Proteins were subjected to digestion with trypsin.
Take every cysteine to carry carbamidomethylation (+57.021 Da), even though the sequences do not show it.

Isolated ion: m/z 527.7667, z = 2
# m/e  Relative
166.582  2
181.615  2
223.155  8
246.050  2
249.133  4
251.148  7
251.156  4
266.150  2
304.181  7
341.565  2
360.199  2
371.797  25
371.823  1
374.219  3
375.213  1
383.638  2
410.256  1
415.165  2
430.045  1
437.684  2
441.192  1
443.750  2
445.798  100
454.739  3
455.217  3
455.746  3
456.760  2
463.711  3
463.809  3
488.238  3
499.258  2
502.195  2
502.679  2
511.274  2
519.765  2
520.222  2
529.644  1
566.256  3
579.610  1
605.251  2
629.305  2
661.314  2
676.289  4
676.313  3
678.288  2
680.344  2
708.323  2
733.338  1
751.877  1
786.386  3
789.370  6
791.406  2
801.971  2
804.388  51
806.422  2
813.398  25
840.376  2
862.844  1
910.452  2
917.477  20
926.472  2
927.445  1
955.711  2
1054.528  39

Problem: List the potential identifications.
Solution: HIAEDADRK
Conf.: fairly high, 95%
Alternatives: none

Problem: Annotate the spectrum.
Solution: 733.34 = y6, 804.39 = y7, 917.48 = y8, 251.15 = b2, 566.26 = b5, 786.39 = y7-H2O, 304.18 = b3-H2O, 223.16 = a2, 1054.53 = p

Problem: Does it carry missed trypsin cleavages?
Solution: 1, namely after R8.

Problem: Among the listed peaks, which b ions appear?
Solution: b2 and b5.

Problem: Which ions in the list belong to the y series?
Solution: y6, y7 and y8.

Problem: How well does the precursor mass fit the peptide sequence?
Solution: Calculation gives m/z 527.7674, hence an error of -1.4 ppm.